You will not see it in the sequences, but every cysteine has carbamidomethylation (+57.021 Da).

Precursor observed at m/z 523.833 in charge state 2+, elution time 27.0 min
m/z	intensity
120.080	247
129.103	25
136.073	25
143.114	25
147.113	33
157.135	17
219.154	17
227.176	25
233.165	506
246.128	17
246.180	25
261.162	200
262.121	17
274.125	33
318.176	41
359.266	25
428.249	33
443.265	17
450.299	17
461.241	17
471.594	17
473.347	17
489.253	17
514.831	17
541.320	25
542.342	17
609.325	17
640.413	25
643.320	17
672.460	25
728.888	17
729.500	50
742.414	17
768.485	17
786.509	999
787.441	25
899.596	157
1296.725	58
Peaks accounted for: 786.509 y8; 233.165 a2; 120.080 immonium F; 261.162 b2; 899.596 y9; 729.500 y7; 318.176 b3; 147.113 y1; 672.460 y6; 129.103 y1-H2O; 227.176 internal II; 246.180 y2; 359.266 y3; 450.299 y9 2+; 514.831 parent-H2O 2+; 768.485 y8-H2O
Interpretation: FLGGSIILVK, 99%
Modifications: none
Matched intensity: 83%
Bonds covered: 7 of 9
Order not shown by the fragments: S5-I7

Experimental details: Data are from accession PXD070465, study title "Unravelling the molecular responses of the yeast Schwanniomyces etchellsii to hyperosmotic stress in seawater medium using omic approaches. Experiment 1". Experimental condition: organism: Schwanniomyces etchellsii; strain: CECT 11406; material: yeast cells. Peptides were generated by digestion with trypsin. Instrument | TripleTOF 6600+.